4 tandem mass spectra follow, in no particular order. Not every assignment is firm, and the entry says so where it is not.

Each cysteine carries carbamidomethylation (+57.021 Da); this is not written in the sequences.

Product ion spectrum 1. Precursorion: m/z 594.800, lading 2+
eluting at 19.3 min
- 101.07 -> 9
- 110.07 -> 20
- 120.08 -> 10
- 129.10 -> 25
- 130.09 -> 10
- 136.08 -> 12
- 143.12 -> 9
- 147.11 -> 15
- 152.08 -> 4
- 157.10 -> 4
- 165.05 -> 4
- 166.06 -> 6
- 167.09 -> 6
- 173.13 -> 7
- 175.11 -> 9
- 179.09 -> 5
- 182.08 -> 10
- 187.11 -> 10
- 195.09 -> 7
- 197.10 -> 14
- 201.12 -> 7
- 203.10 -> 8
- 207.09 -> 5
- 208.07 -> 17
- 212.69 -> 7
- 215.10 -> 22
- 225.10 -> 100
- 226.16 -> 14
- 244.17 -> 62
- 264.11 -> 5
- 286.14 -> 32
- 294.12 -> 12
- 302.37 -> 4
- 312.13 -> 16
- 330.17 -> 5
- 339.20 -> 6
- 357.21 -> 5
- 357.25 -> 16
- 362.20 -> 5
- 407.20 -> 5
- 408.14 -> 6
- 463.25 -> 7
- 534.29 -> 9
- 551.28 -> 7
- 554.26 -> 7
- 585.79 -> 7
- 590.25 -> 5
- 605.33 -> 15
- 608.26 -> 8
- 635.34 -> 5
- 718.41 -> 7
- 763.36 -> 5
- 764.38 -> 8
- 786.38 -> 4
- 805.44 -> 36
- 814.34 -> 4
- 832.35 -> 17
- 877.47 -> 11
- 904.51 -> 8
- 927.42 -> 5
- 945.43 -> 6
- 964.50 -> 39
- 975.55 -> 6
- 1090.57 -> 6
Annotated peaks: [(147.11, "y1 +K"), (244.17, "y2 +P"), (357.25, "y3 +L"), (635.34, "y5 +YD"), (764.38, "y6 +E"), (877.47, "y7 +I"), (964.50, "y8 +S"), (551.28, "y9++ +H"), (225.10, "b2 +SH"), (312.13, "b3 +S"), (554.26, "b5 +IE"), (832.35, "b7 +YD"), (945.43, "b8 +L"), (129.10, "y1-H2O"), (130.09, "y1-NH3"), (226.16, "y2-H2O"), (207.09, "b2-H2O"), (294.12, "b3-H2O"), (407.20, "b4-H2O"), (814.34, "b7-H2O"), (927.42, "b8-H2O"), (197.10, "a2"), (585.79, "precursor-H2O++"), (173.13, "int(SI-CO)"), (201.12, "int(SI)"), (330.17, "int(SIE)"), (408.14, "int(EYD)"), (110.07, "Imm-H"), (136.08, "Imm-Y")]
Interpretation: SHSIEYDLPK
Confidence: very strong, 99%
Modified residues: none
Protein: Large ribosomal subunit protein uL6 (rplF, Q5ZYM8)
Neutral mass: 1187.585 Da

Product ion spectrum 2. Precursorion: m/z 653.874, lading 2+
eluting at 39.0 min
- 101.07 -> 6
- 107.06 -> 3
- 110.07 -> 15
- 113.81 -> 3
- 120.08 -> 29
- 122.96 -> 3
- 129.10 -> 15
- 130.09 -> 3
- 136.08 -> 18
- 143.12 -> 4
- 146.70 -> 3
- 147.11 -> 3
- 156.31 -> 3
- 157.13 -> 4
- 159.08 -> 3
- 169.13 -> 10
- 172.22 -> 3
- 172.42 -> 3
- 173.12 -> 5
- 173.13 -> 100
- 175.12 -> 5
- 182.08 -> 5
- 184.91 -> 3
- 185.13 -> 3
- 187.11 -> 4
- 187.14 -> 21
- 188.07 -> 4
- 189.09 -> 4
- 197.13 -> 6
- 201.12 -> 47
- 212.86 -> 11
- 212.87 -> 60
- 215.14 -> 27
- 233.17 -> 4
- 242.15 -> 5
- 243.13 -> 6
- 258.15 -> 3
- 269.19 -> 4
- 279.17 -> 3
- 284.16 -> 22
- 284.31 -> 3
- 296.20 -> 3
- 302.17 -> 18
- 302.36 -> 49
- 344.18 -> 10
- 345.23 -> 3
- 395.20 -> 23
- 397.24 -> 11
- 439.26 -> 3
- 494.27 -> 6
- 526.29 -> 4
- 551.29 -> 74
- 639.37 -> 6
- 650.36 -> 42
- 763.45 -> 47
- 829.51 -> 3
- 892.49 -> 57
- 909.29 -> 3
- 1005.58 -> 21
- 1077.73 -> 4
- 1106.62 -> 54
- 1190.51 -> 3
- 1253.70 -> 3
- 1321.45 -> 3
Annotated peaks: [(175.12, "y1 +R"), (395.20, "y3 +GY"), (494.27, "y4 +V"), (551.29, "y5 +G"), (650.36, "y6 +V"), (763.45, "y7 +L"), (892.49, "y8 +E"), (1005.58, "y9 +L"), (1106.62, "y10 +T"), (201.12, "b2 +TV"), (302.17, "b3 +T"), (284.16, "b3-H2O"), (397.24, "b4-H2O"), (526.29, "b5-H2O"), (639.37, "b6-H2O"), (173.13, "a2"), (187.14, "int(TL-CO)"), (197.13, "int(TL-H2O)"), (215.14, "int(TL)"), (243.13, "int(LE)"), (344.18, "int(TLE)"), (136.08, "Imm-Y")]
Interpretation: TVTLELVGVGYR
Confidence: very strong, 99%
Modified residues: none
Protein: Large ribosomal subunit protein uL6 (rplF, Q5ZYM8)
Neutral mass: 1305.733 Da

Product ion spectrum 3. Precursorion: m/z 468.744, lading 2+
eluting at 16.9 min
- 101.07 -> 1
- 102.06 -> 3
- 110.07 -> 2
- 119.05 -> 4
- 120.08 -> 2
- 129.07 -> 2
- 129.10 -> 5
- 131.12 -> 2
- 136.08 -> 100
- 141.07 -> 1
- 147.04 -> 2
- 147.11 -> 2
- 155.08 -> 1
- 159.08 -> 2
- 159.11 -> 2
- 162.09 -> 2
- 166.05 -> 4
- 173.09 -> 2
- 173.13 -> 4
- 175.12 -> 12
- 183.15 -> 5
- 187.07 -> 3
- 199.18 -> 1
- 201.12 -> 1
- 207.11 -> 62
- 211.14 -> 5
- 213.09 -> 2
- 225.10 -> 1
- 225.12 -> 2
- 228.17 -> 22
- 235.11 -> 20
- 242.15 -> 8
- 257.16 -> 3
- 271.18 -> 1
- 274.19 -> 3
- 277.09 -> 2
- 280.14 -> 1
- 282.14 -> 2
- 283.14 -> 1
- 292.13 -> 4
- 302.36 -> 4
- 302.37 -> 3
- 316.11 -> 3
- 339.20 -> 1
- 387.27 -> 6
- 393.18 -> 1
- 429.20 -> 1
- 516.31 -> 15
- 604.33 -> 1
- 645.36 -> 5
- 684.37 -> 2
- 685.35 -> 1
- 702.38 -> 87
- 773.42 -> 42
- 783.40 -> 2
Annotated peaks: [(175.12, "y1 +R"), (274.19, "y2 +V"), (387.27, "y3 +I"), (516.31, "y4 +Q[+0.9840]"), (645.36, "y5 +E"), (702.38, "y6 +G"), (773.42, "y7 +A"), (235.11, "b2 +YA"), (292.13, "b3 +G"), (257.16, "y2-NH3"), (684.37, "y6-H2O"), (685.35, "y6-NH3"), (207.11, "a2"), (101.07, "int(AG-CO)"), (129.07, "int(AG)"), (159.08, "int(GE-CO)"), (187.07, "int(GE)"), (316.11, "int(GEQ[+0.9840])"), (429.20, "int(GEQ[+0.9840]I)"), (102.06, "Imm-E"), (136.08, "Imm-Y")]
Interpretation: YAGEQ[+0.9840]IVR
Confidence: very strong, 99%
Modified residues: deamidation on Q5
Protein: Large ribosomal subunit protein uL6 (rplF, Q5ZYM8)
Neutral mass: 935.473 Da

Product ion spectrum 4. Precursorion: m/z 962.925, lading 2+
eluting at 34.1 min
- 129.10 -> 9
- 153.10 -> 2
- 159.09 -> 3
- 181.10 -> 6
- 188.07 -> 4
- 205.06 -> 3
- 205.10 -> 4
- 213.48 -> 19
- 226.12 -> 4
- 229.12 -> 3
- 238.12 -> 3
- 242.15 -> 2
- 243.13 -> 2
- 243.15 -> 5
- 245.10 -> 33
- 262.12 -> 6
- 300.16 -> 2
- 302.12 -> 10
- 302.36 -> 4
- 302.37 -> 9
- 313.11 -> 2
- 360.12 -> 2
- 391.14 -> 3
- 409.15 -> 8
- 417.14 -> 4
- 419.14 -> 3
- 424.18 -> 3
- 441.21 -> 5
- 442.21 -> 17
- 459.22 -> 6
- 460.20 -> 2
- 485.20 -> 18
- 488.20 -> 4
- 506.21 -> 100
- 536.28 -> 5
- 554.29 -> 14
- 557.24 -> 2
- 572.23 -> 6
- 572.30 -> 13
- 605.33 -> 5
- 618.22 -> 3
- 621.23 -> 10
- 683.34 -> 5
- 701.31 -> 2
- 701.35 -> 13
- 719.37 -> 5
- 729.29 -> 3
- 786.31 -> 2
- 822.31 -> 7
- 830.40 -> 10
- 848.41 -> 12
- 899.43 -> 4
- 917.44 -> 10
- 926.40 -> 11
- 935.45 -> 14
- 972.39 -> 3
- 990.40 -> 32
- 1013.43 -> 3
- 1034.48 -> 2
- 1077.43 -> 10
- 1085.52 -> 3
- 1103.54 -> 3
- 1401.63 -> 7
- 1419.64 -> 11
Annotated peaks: [(205.10, "y1 +W"), (262.12, "y2 +G"), (409.15, "y3 +M[+15.9949]"), (506.21, "y4 +P"), (621.23, "y5 +D"), (822.31, "y7 +SN"), (990.40, "y9 +PA"), (1077.43, "y10 +S"), (459.22, "b4"), (572.30, "b5 +L"), (701.35, "b6 +E"), (848.41, "b7 +F"), (935.45, "b8 +S"), (1103.54, "b10 +PA"), (1419.64, "b13 +SND"), (391.14, "y3-H2O"), (442.21, "y4-CH4SO"), (488.20, "y4-H2O"), (557.24, "y5-CH4SO"), (926.40, "y9-CH4SO"), (972.39, "y9-H2O"), (1013.43, "y10-CH4SO"), (313.11, "b3-H2O"), (441.21, "b4-H2O"), (554.29, "b5-H2O"), (683.34, "b6-H2O"), (830.40, "b7-H2O"), (917.44, "b8-H2O"), (1085.52, "b10-H2O"), (1401.63, "b13-H2O"), (701.31, "b13-H2O++"), (205.06, "int(M[+15.9949]G)"), (243.13, "int(LE)"), (243.15, "int(NK)"), (245.10, "int(PM[+15.9949])"), (302.12, "int(PM[+15.9949]G)"), (360.12, "int(DPM[+15.9949])"), (417.14, "int(DPM[+15.9949]G)"), (485.20, "int(PASND)"), (159.09, "Imm-W")]
Interpretation: ESNKLEFSPASNDPM[+15.9949]GW
Confidence: weak, 50%
Could also be: ESNKIEFSPASNDPM[+15.9949]GW [weak, 50%]
The I/L forms fit the peaks equally well.
Neutral mass: 1923.835 Da

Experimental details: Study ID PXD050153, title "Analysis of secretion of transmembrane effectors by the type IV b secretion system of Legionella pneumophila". Source species: Legionella pneumophila. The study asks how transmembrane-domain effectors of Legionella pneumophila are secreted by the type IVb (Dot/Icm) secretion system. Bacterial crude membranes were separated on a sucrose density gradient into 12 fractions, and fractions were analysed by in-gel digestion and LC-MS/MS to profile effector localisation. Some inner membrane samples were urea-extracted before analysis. Sucrose gradient membrane fractionation into 12 fractions, optional 8 M urea extraction, SDS-PAGE, in-gel trypsin/chymotrypsin digestion; Easy-nLC 1200 reversed phase 57 or 87 min gradient, Q Exactive HF data-dependent HCD. The proteins were cleaved with trypsin. Method used for fragmentation: HCD.